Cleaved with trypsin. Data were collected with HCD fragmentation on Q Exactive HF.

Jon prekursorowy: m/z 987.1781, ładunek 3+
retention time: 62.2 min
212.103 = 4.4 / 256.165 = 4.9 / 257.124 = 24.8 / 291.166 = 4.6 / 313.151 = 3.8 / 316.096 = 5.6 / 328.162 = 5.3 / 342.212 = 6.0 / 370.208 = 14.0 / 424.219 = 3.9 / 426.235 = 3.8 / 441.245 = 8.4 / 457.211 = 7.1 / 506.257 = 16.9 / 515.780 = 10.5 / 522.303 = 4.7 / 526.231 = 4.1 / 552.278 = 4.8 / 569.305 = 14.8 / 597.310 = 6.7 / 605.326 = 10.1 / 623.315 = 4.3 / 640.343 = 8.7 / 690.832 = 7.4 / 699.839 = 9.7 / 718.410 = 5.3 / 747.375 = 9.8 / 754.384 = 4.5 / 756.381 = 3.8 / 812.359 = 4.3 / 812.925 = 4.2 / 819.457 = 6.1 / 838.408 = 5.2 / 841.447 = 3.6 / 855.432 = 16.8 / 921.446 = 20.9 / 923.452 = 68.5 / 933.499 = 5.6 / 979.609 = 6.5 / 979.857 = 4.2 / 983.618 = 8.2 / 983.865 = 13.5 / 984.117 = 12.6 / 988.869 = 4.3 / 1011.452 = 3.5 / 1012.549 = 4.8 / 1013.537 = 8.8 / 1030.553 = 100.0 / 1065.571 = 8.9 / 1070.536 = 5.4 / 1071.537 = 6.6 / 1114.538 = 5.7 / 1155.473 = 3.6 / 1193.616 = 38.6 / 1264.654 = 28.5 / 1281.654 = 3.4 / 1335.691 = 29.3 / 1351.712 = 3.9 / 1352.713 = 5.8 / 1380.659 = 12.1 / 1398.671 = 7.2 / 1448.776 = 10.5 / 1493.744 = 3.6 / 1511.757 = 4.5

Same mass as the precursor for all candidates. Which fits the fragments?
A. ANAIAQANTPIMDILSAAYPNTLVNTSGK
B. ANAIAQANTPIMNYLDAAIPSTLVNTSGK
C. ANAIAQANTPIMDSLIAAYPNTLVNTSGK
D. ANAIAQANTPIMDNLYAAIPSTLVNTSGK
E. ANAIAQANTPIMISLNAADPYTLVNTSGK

ANAIAQANTPIMDSLIAAYPNTLVNTSGK, candidate C.

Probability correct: 0.99
Fragment assignments: 291.166 (y3 +SGK), 506.257 (y5 +NT), 605.326 (y6 +V), 718.410 (y7 +L), 819.457 (y8 +T), 933.499 (y9 +N), 1030.553 (y10 +P), 515.780 (y10^2), 1193.616 (y11 +Y), 597.310 (y11^2), 1264.654 (y12 +A), 1335.691 (y13 +A), 1448.776 (y14 +I), 257.124 (b3 +ANA), 370.208 (b4 +I), 441.245 (b5 +A), 569.305 (b6 +Q), 640.343 (b7 +A), 754.384 (b8 +N), 855.432 (b9 +T), 1065.571 (b11 +PI), 1398.671 (b14 +MDS), 1511.757 (b15 +L), 1012.549 (y10-H2O), 424.219 (b5-NH3), 552.278 (b6-NH3), 623.315 (b7-NH3), 838.408 (b9-NH3), 1380.659 (b14-H2O), 1493.744 (b15-H2O), 342.212 (a4), 212.103 (internal PN), 256.165 (internal AIA), 313.151 (internal NTP), 426.235 (internal NTPI), 457.211 (internal PIMD)